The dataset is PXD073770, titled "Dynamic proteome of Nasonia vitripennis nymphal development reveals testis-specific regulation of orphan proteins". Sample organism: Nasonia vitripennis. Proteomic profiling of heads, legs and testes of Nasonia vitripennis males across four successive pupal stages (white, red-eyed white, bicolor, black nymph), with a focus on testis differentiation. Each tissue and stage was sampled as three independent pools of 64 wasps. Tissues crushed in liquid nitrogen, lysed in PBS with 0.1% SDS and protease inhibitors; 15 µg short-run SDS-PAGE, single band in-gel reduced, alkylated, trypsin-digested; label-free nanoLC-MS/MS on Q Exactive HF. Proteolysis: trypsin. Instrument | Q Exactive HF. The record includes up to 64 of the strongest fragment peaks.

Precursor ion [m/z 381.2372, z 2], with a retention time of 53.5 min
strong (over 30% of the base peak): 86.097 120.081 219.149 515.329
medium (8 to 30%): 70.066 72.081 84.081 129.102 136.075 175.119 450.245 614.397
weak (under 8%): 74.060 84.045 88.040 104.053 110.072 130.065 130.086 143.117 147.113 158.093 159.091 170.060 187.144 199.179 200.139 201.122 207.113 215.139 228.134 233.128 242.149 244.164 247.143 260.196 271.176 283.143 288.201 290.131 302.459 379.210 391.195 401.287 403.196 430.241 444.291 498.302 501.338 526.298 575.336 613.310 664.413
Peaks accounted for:
mz,ion
175.119,y1 +R
288.201,y2 +I
444.291,y4 +VG
614.397,y6 +IG
158.093,y1-NH3
271.176,y2-NH3
72.081,immonium V
86.097,immonium L/I
120.081,immonium F
Likeliest peptide: FIGVGIR
Probability: 90%
Modifications: none
Elemental formula: C36H60N10O8
Theoretical neutral mass: 760.4596 Da
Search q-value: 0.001
Source protein: Structural maintenance of chromosomes protein (100117835, A0A7M6UNJ2)
Position in protein: 1079-1085
Residues the ladder does not order: I2-G3, V4-G5